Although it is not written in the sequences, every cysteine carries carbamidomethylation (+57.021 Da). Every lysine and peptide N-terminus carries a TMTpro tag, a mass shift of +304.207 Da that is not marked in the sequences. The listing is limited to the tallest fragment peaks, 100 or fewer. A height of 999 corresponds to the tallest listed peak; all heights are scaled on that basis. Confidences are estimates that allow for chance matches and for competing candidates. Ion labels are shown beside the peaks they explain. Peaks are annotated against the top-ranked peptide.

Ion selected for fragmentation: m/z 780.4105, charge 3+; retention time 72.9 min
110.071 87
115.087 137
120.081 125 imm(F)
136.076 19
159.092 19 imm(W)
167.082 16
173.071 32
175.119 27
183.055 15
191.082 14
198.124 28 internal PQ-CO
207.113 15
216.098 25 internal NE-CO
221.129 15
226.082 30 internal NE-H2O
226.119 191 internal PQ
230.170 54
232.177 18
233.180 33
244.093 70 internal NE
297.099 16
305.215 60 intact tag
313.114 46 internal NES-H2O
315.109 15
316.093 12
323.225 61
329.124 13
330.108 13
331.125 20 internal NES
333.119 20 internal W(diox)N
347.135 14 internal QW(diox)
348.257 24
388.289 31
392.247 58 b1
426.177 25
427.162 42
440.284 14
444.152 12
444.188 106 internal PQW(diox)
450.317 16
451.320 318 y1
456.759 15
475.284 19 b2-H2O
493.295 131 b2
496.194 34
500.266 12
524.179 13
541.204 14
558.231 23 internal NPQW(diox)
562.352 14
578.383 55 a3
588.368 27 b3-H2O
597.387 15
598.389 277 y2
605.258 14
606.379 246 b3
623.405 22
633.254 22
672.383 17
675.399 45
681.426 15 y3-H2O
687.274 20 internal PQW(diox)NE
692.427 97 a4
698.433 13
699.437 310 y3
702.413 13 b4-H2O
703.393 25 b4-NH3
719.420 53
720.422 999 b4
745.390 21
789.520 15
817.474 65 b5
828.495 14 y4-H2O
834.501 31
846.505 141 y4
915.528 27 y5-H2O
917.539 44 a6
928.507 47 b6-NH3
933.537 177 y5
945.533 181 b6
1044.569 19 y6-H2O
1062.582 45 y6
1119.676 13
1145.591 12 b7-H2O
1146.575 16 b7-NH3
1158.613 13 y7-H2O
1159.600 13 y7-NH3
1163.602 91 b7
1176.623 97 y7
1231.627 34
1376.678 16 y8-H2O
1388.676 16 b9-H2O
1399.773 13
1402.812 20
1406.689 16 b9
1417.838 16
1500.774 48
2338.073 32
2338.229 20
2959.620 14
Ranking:
  STLNPQW(diox)NESFTFK | strong
Mods: dioxidation on W7; Precursor mass error: +0.3 ppm; Matched intensity: 77%; Bond coverage: 13 of 13; Protein's organism: Rattus norvegicus; Observed mass: 2338.210 Da; Order not shown by the fragments: none

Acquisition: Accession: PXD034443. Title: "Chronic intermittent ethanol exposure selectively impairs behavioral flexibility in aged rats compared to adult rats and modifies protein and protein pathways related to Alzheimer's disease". The biological material was derived from Rattus norvegicus. Recorded for this sample: material: hippocampus; time: aged (70 weeks old at start); tmt mix: ethanol gavage and water gavage rats; fraction: 8. The peptides come from proteins digested with trypsin. Note that the instrument was Q Exactive HF.